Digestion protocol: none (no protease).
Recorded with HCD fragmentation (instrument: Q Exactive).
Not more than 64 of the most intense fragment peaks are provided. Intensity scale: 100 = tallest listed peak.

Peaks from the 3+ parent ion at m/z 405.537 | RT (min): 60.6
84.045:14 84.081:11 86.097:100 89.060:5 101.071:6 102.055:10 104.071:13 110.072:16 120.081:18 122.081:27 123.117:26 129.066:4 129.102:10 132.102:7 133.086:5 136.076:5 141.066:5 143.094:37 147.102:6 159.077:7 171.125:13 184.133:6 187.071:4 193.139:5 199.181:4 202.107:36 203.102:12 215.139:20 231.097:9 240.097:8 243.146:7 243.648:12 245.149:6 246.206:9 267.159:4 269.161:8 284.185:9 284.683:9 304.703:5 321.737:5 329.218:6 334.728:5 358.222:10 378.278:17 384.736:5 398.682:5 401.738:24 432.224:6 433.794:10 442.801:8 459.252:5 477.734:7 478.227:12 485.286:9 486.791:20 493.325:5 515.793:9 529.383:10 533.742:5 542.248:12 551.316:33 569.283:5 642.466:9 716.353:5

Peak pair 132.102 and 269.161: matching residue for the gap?
A difference of 137.059 is observed; it matches histidine (H), residue mass 137.059.

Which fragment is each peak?
132.102 is y1+ +L; 269.161 is y2+ +H; 432.224 is y3+ +Y; 569.283 is y4+ +H; 716.353 is y5+ +F; 542.248 is b8++; 478.227 is y7-NH3++; 533.742 is b8-NH3++; 215.139 is a2+; 84.045 is immonium E-H2O; 86.097 is immonium L/I; 101.071 is immonium Q; 102.055 is immonium E; 110.072 is immonium H; 120.081 is immonium F; 136.076 is immonium Y

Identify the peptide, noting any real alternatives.
LEQQFHYHL, 99%

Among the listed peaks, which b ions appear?
b8.

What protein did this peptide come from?
Mid1-interacting protein 1 (MID1IP1, Q9NPA3), residues 143 to 151.

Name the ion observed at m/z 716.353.
The peak at m/z 716.353 is y5+: the last 5 residues (FHYHL), charge 1+.